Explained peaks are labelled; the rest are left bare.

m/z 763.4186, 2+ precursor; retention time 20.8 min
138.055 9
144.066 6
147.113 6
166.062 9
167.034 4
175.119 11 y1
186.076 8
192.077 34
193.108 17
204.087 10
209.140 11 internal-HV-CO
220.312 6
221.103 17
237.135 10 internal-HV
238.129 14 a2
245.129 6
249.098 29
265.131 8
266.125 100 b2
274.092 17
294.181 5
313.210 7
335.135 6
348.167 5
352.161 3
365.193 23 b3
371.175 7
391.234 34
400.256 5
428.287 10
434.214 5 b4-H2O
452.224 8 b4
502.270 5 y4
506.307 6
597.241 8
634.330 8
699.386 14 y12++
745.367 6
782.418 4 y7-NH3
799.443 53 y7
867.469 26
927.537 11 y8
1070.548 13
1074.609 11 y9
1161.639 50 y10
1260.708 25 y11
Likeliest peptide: (+57.02)-AHVSFKPTVAQQR, probability 80%
Measured neutral mass: 1524.823 Da

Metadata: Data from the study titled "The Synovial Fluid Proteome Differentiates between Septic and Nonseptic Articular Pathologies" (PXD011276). Material from Equus caballus was analysed. The study profiles the equine synovial fluid proteome to find protein markers that separate septic from non-septic joint disease, and osteoarthritis from osteochondrosis. Synovial fluid from clinically diagnosed horses and from healthy abattoir joints was compared by label-free quantitative proteomics. The runs here cover the healthy, osteoarthritis and osteochondrosis groups. Sample conditions: material: synovial fluid; health: osteochondrosis; extract: ProteoMiner low-abundance protein enrichment, on-bead tryptic digest. Proteins were subjected to digestion with trypsin. Tandem mass spectra were obtained on Q Exactive.